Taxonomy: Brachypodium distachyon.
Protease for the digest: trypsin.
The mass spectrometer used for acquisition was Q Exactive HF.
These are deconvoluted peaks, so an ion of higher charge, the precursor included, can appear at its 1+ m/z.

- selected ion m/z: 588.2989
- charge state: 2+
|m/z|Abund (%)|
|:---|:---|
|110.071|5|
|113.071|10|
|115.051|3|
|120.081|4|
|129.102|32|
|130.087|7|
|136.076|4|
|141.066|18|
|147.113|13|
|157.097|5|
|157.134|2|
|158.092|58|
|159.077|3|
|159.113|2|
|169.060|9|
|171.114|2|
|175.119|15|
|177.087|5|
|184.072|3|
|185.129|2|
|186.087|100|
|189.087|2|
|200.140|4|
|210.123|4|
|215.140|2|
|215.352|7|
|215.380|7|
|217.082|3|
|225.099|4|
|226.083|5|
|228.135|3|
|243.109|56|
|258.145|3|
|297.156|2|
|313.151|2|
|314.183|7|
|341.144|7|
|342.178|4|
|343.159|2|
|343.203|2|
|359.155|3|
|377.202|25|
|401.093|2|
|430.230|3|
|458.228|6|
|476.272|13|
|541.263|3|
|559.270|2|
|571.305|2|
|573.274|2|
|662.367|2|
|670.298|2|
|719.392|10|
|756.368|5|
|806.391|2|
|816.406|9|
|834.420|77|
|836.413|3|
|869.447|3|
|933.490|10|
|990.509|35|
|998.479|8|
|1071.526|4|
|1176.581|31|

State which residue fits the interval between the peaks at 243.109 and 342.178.
The match is valine (V): gap 99.069, residue mass 99.068.

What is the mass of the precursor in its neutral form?
1174.583 Da [(m/z − 1.00728) × 2].

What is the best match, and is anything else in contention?
NAGVN(deam)GSVVTEK [confident, 99%]

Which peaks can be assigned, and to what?
129.102 is y1-H2O; 130.087 is y1-NH3; 147.113 is y1; 157.097 is int. GV; 158.092 is a2; 169.060 is b2-NH3; 186.087 is b2; 225.099 is b3-H2O; 226.083 is b3-NH3; 228.135 is int. AGV; 243.109 is b3; 258.145 is y2-H2O; 314.183 is a4; 342.178 is b4; 343.159 is int. AGVN(deam); 359.155 is int. VN(deam)GS; 377.202 is y3; 476.272 is y4; 662.367 is y6; 719.392 is y7; 816.406 is y8-H2O; 834.420 is y8; 933.490 is y9; 990.509 is y10